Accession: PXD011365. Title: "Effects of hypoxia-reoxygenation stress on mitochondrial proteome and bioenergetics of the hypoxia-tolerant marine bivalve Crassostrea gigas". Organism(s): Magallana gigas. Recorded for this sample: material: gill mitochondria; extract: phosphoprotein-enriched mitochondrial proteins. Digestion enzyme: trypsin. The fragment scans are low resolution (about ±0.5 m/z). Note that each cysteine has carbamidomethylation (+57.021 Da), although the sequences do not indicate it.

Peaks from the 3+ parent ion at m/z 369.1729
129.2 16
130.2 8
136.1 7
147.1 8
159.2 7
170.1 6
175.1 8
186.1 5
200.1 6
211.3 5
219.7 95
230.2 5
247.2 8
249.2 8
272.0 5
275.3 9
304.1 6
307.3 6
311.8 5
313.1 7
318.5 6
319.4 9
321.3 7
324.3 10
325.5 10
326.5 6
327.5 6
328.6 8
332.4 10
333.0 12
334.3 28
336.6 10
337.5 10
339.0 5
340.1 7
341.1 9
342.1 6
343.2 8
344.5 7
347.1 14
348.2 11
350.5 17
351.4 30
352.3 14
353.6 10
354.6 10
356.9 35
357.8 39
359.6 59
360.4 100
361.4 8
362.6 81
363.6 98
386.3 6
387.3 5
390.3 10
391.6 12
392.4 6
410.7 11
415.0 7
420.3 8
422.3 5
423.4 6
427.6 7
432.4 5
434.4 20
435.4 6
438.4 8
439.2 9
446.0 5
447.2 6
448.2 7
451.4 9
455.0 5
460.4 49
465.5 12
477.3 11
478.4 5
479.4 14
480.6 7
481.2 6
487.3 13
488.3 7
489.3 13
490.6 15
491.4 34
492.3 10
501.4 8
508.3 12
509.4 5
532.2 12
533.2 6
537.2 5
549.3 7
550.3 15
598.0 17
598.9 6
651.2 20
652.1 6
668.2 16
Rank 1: WHDNDYKK - good, 95%
Modified residues: none | Formula: C50H68N14O15 | Calculated mass: 1104.4989 Da | Cleavages seen: 5 of 7 | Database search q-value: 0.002
Annotated peaks:
363.6 → precursor-H2O^3
219.7 → y3^2
460.4 → y7^2
334.3 → y5^2
668.2 → b5
275.3 → y2
439.2 → b3
147.1 → y1
438.4 → y3
136.1 → imm. Y